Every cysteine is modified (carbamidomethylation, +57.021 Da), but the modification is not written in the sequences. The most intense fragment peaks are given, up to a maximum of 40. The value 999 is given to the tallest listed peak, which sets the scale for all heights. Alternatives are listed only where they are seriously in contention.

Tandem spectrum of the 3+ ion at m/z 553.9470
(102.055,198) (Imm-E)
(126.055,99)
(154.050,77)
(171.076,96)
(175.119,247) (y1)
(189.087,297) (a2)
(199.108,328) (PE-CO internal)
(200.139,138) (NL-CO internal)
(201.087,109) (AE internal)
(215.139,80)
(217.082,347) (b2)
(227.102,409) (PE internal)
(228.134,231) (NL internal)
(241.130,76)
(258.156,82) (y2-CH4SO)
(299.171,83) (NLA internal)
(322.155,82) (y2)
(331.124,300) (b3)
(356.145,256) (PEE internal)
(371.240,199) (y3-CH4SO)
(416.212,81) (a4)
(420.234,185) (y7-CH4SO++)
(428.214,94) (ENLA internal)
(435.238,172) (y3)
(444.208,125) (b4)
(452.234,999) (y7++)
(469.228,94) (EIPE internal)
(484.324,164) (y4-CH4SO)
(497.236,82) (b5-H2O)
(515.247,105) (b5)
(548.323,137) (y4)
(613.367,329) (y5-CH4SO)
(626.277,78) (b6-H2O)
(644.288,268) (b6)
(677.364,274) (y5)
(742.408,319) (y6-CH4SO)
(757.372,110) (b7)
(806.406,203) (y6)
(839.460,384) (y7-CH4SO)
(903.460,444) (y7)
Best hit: SENLAEIPEEILM(ox)R - 0.99
Modified residues: oxidation on M13
Elemental formula: C70H118N18O26S
Monoisotopic mass: 1658.8185 Da
Precursor error: +0.4 ppm
Explained intensity: 95%
Bond coverage: 12 of 13
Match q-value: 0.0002
Protein match: BMA-UNC-87, isoform b (Bma-unc-87, A0A5S6PJF5)
Position in protein: 78-91
Organism: Brugia malayi
Order not shown by the fragments: S1-E2

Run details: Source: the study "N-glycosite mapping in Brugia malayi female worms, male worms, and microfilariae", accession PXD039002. The sample was taken from Brugia malayi. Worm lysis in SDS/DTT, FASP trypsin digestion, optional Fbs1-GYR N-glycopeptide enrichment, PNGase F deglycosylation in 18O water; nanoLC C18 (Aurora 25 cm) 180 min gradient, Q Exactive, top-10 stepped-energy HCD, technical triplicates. Sample conditions: material: whole worms; time: adult male; treatment: PNGase F deglycosylation in 18O water; extract: total tryptic peptides (no enrichment). The protease used was trypsin. The data come from Q Exactive.